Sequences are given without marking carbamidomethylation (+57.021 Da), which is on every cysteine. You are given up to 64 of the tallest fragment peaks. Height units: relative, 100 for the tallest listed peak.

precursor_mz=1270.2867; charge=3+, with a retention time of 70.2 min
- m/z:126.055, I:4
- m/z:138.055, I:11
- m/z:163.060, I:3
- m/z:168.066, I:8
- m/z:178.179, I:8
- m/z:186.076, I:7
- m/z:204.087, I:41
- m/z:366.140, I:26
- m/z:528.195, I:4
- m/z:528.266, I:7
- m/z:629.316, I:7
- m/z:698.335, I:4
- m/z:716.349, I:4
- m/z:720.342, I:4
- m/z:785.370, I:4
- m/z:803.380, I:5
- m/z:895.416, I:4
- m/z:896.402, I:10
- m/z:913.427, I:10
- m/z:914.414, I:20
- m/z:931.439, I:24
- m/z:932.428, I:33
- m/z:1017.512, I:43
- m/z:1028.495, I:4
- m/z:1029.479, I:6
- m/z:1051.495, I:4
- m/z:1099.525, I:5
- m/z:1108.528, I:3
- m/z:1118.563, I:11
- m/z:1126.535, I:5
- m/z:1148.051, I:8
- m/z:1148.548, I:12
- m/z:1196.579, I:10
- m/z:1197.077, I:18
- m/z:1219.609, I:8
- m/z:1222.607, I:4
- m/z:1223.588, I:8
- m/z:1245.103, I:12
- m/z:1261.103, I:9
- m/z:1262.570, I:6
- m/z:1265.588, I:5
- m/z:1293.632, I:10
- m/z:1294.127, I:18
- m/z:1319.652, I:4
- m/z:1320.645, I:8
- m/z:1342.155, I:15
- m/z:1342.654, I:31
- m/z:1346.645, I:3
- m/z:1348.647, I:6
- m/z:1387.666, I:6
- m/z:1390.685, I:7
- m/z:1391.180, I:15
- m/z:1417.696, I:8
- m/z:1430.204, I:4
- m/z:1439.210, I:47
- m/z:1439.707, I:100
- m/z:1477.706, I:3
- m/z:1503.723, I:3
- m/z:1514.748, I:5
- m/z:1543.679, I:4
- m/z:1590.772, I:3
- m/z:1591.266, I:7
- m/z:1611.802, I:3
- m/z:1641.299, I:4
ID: ALDEVTSSQ[+0.9840]PPPPPPPPPPTQEAQ[+0.9840]ETTPSLDEELSK
Certainty: 55%
Alternatives: ALDEVTSSQ[+0.9840]PPPPPPPPPPTQ[+0.9840]EAQETTPSLDEELSK (confidence 10%); ALDEVTSSQPPPPPPPPPPTQEAQ[+0.9840]ETTPSLDEELSK as its M+1 isotope (confidence 5%)
Observed mass: 3807.838 Da
Peak labels for the first candidate: 720.342: y6; 1017.512: y9 +PSL; 1118.563: y10 +T; 1219.609: y11 +T; 1348.647: y12 +E; 1477.706: y13 +Q[+0.9840]; 1099.525: y20(2+); 1148.051: y21(2+) +P; 1196.579: y22(2+) +P; 1245.103: y23(2+) +P; 1293.632: y24(2+) +P; 1342.155: y25(2+) +P; 1390.685: y26(2+) +P; 1439.210: y27(2+) +P; 1503.723: y28(2+) +Q[+0.9840]; 1590.772: y30(2+) +SS; 1641.299: y31(2+) +T; 528.266: b5; 629.316: b6 +T; 716.349: b7 +S; 803.380: b8 +S; 932.428: b9 +Q[+0.9840]; 1029.479: b10 +P; 1126.535: b11 +P; 1223.588: b12 +P; 1320.645: b13 +P; 1417.696: b14 +P; 1514.748: b15 +P; 1611.802: b16 +P; 1430.204: y27-H2O(2+); 698.335: b7-H2O; 785.370: b8-H2O; 914.414: b9-H2O; 1108.528: b11-H2O; 1148.548: y21(2+) isotope; 1197.077: y22(2+) isotope; 1294.127: y24(2+) isotope; 1342.654: y25(2+) isotope; 1391.180: y26(2+) isotope; 1439.707: y27(2+) isotope; 1591.266: y30(2+) isotope

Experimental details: Experimental condition: organism: Mus musculus; material: brain; treatment: sialidase. Digestion enzyme: trypsin. The instrument was Orbitrap Fusion Lumos, and the fragmentation method was HCD.